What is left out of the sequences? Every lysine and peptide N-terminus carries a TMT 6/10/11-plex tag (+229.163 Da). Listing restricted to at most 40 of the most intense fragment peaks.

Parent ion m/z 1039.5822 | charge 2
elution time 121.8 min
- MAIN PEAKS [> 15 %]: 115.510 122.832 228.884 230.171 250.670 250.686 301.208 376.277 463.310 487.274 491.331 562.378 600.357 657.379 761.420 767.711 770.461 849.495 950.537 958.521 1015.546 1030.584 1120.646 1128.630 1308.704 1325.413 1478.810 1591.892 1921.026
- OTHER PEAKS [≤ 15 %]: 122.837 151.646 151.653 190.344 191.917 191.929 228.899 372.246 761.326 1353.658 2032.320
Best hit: AADIGIGMGITGTEVSK - confident, 99%
Modifications: only the fixed ones | Molecular formula: C84[13C]8H158N20[15N]2O29S | Precursor error: +0.2 ppm | Share of listed intensity explained: 61% | Measured neutral mass: 2077.150 Da
Ion assignments:
230.171	whole tag
301.208	b1
372.246	b2
376.277	y1
463.310	y2
487.274	b3
562.378	y3
600.357	b4
657.379	b5
770.461	b6
849.495	y6
950.537	y7
958.521	b8
1015.546	b9
1030.584	prec-H2O²⁺
1120.646	y9
1128.630	b10
1308.704	y11
1478.810	y13
1591.892	y14

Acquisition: The sample comes from Lacticaseibacillus rhamnosus. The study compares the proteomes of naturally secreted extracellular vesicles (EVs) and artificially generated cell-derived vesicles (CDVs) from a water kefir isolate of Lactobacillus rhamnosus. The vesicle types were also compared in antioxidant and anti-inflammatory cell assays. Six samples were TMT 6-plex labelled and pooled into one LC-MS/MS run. Experimental condition: strain: BS-Pro-8 (KCTC 15876BP); material: bacterial vesicles (extracellular vesicles and cell-derived vesicles, pooled); method: TMT 6-plex, nano-LC C18, Orbitrap Exploris 480; tmt channels: extracellular vesicles and cell-derived vesicles. Enzyme: trypsin. Fragmentation method: HCD.